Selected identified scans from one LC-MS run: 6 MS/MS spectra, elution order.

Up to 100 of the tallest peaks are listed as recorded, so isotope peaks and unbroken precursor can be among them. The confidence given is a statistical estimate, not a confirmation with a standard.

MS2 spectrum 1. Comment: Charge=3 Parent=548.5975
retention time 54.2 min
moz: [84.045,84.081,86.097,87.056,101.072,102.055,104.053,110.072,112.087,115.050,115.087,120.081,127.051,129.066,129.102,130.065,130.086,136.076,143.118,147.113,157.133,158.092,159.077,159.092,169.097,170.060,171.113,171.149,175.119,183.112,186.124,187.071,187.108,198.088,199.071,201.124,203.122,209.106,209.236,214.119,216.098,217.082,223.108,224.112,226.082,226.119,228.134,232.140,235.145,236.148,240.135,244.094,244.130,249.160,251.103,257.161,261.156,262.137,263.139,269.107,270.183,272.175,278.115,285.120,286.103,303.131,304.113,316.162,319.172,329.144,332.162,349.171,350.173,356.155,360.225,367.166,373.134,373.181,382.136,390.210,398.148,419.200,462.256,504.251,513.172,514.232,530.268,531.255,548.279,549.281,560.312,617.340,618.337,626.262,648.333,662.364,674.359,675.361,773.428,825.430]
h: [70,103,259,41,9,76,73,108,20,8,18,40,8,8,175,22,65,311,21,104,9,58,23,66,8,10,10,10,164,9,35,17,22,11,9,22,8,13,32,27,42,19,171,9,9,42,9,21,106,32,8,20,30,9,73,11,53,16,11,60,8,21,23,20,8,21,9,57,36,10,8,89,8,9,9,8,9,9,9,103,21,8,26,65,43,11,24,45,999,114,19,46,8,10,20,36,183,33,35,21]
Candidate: SYVSSSEMVGGGLASGR (99%)
Chemical formula: C67H110N20O26S
Precursor mass error: +5.2 ppm
Organism: Felis catus
Stretches of unproven order: S1-Y2, V3-M8, G12-L13
Ion assignments:
84.05	immonium E-H2O
86.10	immonium L/I
87.06	int(GG-CO)
102.06	immonium E
104.05	immonium M
112.09	immonium R-NH3
115.05	int(GG)
136.08	immonium Y
143.12	int(GL-CO)
158.09	y1-NH3
159.08	int(AS)
169.10	int(VS-H2O)
171.11	int(GL)
175.12	y1
187.11	int(VS)
198.09	int(ASG-H2O)
199.07	int(SE-H2O)
214.12	int(VGG)
216.10	int(ASG)
217.08	int(SE)
223.11	a2
224.11	a2 13C
228.13	int(GGL)
232.14	y2
235.15	int(YV-CO)
236.15	int(YV-CO) 13C
251.10	b2
263.14	int(YV)
286.10	int(SSE-H2O)
304.11	int(SSE)
319.17	y3
332.16	b3-H2O
350.17	int(YVS)
373.18	y4-NH3
390.21	y4
560.31	y6
617.34	y7
618.34	y7 13C
674.36	y8
675.36	y8 13C
773.43	y9
Further peaks fit a co-eluting peptide: MHEDINEEWISDK (3+, m/z 549.24): y1 147.11, b2 269.11, y3 349.17, b3 398.15, y4 462.26, b5 626.26, y5 648.33

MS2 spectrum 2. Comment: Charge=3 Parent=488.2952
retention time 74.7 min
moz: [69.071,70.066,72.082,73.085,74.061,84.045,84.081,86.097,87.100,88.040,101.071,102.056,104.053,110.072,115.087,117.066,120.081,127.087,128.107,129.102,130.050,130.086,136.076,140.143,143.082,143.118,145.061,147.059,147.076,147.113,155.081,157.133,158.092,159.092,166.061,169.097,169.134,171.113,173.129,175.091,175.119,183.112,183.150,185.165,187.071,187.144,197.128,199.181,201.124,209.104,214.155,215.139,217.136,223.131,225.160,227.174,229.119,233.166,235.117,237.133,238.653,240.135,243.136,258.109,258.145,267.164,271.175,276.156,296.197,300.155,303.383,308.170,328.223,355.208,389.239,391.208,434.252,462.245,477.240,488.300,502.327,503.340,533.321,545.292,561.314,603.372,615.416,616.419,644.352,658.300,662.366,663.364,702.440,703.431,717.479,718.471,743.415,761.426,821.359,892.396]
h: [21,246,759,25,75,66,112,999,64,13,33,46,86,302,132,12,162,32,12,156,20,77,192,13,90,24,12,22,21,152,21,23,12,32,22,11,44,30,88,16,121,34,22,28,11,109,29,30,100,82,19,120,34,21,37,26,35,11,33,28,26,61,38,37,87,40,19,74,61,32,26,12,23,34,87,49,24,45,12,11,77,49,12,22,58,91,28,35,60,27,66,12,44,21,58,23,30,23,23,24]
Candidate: GPVHAVTVVTLLEK (99%)
Chemical formula: C67H115N17O19
Precursor mass error: +5.6 ppm
Organism: Felis catus
Stretches of unproven order: V3-H4
Ion assignments:
70.07	immonium P
72.08	immonium V
73.09	immonium V 13C
74.06	y1²⁺
84.05	immonium E-H2O
84.08	immonium K-NH3
86.10	immonium L/I
87.10	immonium L/I 13C
102.06	immonium E
110.07	immonium H
127.09	a2
129.10	y1-H2O
130.09	y1-NH3
143.12	int(AV-CO)
147.11	y1
155.08	b2
169.13	int(PV-CO)
171.11	int(AV)
173.13	int(VT-CO)
183.11	int(VT-H2O)
187.14	int(TL-CO)
197.13	int(PV)
199.18	int(LL-CO)
201.12	int(VT)
209.10	int(HA)
215.14	int(TL)
227.17	int(LL)
237.13	int(VH)
243.14	int(LE)
258.15	y2-H2O
276.16	y2
308.17	int(VHA)
328.22	int(TLL)
389.24	y3
391.21	b4
434.25	a5
462.25	b5
502.33	y4
533.32	a6
561.31	b6
603.37	y5
644.35	b7-H2O
662.37	b7
663.36	b7 13C
702.44	y6
703.43	y13²⁺
743.42	b8-H2O
761.43	b8

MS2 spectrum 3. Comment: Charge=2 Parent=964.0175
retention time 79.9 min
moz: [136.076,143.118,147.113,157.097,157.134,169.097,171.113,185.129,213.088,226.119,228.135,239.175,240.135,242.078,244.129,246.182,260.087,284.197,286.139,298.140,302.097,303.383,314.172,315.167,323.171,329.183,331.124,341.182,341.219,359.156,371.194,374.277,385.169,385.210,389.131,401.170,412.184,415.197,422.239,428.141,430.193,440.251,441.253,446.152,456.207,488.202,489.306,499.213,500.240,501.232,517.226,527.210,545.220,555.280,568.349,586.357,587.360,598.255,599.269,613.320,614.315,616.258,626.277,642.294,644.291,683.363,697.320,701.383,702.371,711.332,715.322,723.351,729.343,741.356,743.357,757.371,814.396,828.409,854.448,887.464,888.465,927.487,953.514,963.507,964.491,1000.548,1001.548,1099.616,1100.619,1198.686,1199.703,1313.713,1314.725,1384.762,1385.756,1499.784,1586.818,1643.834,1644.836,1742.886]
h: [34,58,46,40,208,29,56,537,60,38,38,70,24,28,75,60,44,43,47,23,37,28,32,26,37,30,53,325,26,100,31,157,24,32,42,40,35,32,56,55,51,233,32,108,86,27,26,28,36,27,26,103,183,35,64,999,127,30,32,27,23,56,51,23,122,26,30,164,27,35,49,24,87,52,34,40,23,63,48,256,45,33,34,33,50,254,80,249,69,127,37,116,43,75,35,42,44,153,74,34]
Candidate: IAVGSDADVVIWDPDKVK (99%)
Chemical formula: C87H139N21O28
Precursor mass error: +5.5 ppm
Organism: Felis catus
Stretches of unproven order: I1-A2
Ion assignments:
143.12	int(AV-CO)
147.11	y1
157.10	int(VG)
157.13	a2
171.11	int(AV)
185.13	b2
213.09	int(DP)
228.14	int(AVG)
242.08	int(GSD-H2O)
244.13	int(DK)
246.18	y2
260.09	int(GSD)
284.20	b3
286.14	int(ADV)
302.10	int(DAD)
314.17	int(DVV)
315.17	int(AVGS)
331.12	int(GSDA)
341.18	int(PDK)
341.22	b4
359.16	int(VGSD)
374.28	y3
385.21	int(ADVV)
389.13	int(SDAD)
401.17	int(DADV)
415.20	int(IWD)
440.25	int(PDKV)
441.25	int(PDKV) 13C
456.21	int(DPDK)
489.31	y4
568.35	y5-H2O
586.36	y5
587.36	y5 13C
614.32	b7
701.38	y6
711.33	b8-H2O
729.34	b8
828.41	b9
887.46	y7
888.47	y7 13C
927.49	b10
1000.55	y8
1001.55	y8 13C
1099.62	y9
1100.62	y9 13C
1198.69	y10
1313.71	y11
1314.73	y11 13C
1384.76	y12
1385.76	y12 13C
1499.78	y13
1586.82	y14
1643.83	y15
1644.84	y15 13C
1742.89	y16

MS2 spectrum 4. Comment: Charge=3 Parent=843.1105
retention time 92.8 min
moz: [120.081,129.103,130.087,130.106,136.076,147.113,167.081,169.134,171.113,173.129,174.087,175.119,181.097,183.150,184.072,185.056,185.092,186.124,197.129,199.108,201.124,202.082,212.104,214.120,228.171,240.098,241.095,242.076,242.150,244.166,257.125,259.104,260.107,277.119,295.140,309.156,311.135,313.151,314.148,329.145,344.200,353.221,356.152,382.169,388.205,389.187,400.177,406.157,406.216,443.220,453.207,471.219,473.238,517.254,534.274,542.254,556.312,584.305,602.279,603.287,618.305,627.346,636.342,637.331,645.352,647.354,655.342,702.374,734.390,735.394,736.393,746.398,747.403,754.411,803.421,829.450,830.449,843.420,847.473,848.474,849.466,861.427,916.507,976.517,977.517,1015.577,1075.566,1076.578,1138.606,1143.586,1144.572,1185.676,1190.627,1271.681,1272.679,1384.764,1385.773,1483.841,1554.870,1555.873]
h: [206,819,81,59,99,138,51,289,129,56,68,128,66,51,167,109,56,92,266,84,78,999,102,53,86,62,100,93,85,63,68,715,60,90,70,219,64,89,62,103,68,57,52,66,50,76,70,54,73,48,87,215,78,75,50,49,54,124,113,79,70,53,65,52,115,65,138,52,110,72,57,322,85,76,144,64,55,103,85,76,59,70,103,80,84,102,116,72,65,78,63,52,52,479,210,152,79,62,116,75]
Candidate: NSGMPSGSAAIAVLPVTLDTPMNRK (90%)
Chemical formula: C107H183N31O35S2
Precursor mass error: +6.4 ppm
Organism: Felis catus
Stretches of unproven order: N1-S2, M4-I11, P15-V16, T17-L18, P21-R24
Ion assignments:
129.10	y1-H2O
130.09	y1-NH3
130.11	y1-H2O 13C
147.11	y1
174.09	a2
184.07	b2-H2O
185.06	b2-NH3
202.08	b2
241.10	b3-H2O
242.08	b3-NH3
259.10	b3
260.11	b3 13C
329.15	int(PSGS)
471.22	int(PSGSAA)
636.34	y11²⁺
645.35	y5
746.40	y6
747.40	y6 13C
861.43	y7
1075.57	y9
1076.58	y9 13C
1271.68	y11
1272.68	y11 13C
1384.76	y12
1385.77	y12 13C
1483.84	y13
1554.87	y14
1555.87	y14 13C

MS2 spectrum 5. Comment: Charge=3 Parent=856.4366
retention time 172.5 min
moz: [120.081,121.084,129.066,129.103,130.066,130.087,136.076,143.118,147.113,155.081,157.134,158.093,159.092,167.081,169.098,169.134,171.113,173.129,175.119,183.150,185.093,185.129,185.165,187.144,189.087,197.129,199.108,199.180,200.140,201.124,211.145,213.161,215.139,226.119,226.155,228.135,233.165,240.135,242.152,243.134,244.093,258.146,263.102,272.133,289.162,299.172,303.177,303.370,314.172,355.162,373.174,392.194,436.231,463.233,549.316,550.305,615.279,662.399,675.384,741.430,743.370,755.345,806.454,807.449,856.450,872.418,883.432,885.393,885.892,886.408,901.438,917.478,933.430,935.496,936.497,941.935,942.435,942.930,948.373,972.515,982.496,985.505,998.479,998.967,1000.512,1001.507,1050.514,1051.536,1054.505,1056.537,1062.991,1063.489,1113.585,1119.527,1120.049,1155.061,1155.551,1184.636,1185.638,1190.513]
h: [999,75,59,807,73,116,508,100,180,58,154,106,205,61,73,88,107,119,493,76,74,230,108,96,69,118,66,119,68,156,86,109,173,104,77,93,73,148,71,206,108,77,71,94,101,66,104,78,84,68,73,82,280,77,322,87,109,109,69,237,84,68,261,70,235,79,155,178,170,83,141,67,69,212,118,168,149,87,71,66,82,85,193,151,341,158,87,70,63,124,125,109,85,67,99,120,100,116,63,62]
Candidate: KEDITMWEVNEAFSLVVLANMK (90%)
Chemical formula: C115H183N27O35S2
Precursor mass error: +2.7 ppm
Organism: Felis catus
Stretches of unproven order: K1-E2, I4-V16, V17-L18, N20-M21
Ion assignments:
120.08	immonium F
121.08	immonium F 13C
129.10	y1-H2O
130.09	y1-NH3
147.11	y1
159.09	immonium W
240.14	b2-H2O
258.15	b2
355.16	b3-H2O
373.17	b3
392.19	y3
463.23	y4
615.28	b10-NH3²⁺
675.38	y6
886.41	b7-H2O
982.50	y17-NH3²⁺

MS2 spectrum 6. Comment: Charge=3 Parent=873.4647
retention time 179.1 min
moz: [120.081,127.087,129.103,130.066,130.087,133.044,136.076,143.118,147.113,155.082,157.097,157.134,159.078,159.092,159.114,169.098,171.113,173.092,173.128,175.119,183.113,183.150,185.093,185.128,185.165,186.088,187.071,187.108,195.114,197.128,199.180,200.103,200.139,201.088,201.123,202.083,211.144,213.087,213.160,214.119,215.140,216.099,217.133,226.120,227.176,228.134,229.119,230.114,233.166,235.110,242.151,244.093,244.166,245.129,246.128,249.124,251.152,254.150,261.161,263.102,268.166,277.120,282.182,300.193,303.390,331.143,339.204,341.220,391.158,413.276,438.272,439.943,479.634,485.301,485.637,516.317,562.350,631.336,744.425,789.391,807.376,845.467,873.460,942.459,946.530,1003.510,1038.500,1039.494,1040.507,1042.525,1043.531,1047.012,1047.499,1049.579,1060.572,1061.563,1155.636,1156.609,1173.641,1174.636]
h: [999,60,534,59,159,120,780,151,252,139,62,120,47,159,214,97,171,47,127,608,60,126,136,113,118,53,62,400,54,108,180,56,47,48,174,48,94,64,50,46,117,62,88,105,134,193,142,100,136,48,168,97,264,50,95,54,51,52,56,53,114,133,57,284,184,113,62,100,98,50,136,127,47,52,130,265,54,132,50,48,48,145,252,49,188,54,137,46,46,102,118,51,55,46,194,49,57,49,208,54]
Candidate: SVLLC[+57.0215]GIETQAC[+57.0215]ILNTTLDLLDR (99%)
Chemical formula: C111H192N30O38S2
Precursor mass error: +10.2 ppm
Stretches of unproven order: S1-V2, C5-I13, L20-D22
Ion assignments:
133.04	immonium C(cam)
159.11	a2
169.10	b2-H2O
175.12	y1
187.11	b2
282.18	b3-H2O
300.19	b3
331.14	int(LC[+57.0215]G)
341.22	int(ILN)
413.28	b4
516.32	y4
631.34	y5
744.43	y6
845.47	y7
873.46	prec³⁺
946.53	y8
1043.53	y9-NH3
1060.57	y9
1155.64	y10-H2O
1156.61	y10-NH3
1173.64	y10
1174.64	y10 13C

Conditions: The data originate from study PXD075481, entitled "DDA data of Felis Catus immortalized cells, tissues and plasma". Species: Felis catus. Conditions of this sample: material: brain tissue; health: healthy. Digestion protease: trypsin. MS/MS on Q Exactive HF, fragmentation by HCD.